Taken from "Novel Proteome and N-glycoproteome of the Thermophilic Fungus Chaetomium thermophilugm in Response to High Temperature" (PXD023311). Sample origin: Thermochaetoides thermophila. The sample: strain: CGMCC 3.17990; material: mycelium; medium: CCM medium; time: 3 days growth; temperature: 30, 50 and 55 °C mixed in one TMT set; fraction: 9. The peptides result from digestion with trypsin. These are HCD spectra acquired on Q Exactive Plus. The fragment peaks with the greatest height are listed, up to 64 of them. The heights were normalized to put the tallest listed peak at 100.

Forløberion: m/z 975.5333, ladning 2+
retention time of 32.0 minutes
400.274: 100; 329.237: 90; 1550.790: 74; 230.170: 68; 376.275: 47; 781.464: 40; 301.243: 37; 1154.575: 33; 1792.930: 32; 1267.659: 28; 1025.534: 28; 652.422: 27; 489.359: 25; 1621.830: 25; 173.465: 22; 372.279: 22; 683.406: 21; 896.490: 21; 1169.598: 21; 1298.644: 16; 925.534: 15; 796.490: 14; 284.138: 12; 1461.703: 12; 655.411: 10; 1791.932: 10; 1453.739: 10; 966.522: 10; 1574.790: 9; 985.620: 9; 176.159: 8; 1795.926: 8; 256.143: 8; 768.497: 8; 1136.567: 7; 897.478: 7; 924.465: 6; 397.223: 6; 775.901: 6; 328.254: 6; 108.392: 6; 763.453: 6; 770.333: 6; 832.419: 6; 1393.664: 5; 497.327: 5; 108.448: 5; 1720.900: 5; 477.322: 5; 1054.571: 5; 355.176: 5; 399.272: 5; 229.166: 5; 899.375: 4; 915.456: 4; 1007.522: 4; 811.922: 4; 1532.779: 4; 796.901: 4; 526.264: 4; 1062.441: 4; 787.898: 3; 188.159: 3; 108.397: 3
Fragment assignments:
y1 +K(+229.16)	376.275
y2 +L	489.359
y3 +Y	652.422
y4 +E	781.464
y5 +D	896.490
y6 +E	1025.534
y7 +E	1154.575
y8 +L	1267.659
y9 +W	1453.739
y10 +P	1550.790
y10^2	775.901
y11 +A	1621.830
b1 +(+229.16)-V	329.237
b2 +A	400.274
b3 +P	497.327
b4 +W	683.406
b5 +L	796.490
b6 +E	925.534
b7 +E	1054.571
b8 +D	1169.598
b9 +E	1298.644
b10 +Y	1461.703
b11 +L	1574.790
y4-H2O	763.453
y6-H2O	1007.522
y7-H2O	1136.567
y10-H2O	1532.779
a1	301.243
a2	372.279
a4	655.411
a5	768.497
parent-H2O^2	966.522
internal PW-CO	256.143
internal PW	284.138
internal APW	355.176
internal PWL	397.223
internal PWLE	526.264
internal PWLEED	770.333
cleaved tag	230.170
ID: (+229.16)-VAPWLEEDEYLK(+229.16) - very high
Theoretical neutral mass: 1949.0552 Da | Precursor mass error: -1.6 ppm | Bond coverage: 11 of 11 | Protein: SGNH hydrolase-type esterase domain-containing protein (CTHT_0024070, G0S548)